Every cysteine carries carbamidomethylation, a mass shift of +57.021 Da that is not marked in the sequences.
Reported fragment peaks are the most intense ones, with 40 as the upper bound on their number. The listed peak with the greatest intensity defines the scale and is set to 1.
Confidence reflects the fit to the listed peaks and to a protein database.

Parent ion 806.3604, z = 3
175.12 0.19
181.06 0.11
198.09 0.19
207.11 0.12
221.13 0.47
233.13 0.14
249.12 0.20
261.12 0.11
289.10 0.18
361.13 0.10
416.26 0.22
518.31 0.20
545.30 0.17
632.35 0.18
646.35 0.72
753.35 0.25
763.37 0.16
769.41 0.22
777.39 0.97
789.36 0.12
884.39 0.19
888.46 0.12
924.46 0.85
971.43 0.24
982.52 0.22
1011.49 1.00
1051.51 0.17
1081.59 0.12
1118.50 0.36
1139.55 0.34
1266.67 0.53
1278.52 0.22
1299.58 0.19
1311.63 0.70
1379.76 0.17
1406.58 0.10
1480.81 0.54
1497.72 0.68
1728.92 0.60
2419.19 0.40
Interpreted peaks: 175.12 is y1+ +R | 416.26 is y3+ +LQ | 545.30 is y4+ +E | 646.35 is y5+ +T | 777.39 is y6+ +M | 924.46 is y7+ +F | 1011.49 is y8+ +S | 1139.55 is y9+ +Q | 1299.58 is y10+ +C | 753.35 is b7+ | 884.39 is b8+ +M | 971.43 is b9+ +S | 1118.50 is b10+ +F | 1278.52 is b11+ +C | 1406.58 is b12+ +Q | 289.10 is internal CQ
Likeliest peptide: GKSDHEVMSFCQSFMTELQR (near certain)
Molecular formula: C101H157N29O34S3
Monoisotopic mass: 2416.0610 Da
Intensity explained: 49%
Backbone bonds with an ion: 12 of 19
From protein: Glutamate dehydrogenase (NEMVEDRAFT_v1g227888, A7RFX2)
Protein's organism: Nematostella vectensis
Observed mass: 2416.059 Da
Order not fixed by the main ion series: G1-V7, L18-Q19

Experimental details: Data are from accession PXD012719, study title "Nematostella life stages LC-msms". The sample analysed here came from Nematostella vectensis. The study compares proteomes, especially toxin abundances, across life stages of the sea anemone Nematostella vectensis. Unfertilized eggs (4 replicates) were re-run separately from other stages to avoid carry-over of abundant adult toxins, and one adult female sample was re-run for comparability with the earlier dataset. Protein cleavage by trypsin. The instrument was Q Exactive. These are deconvoluted peaks, so an ion of higher charge, the precursor included, can appear at its 1+ m/z.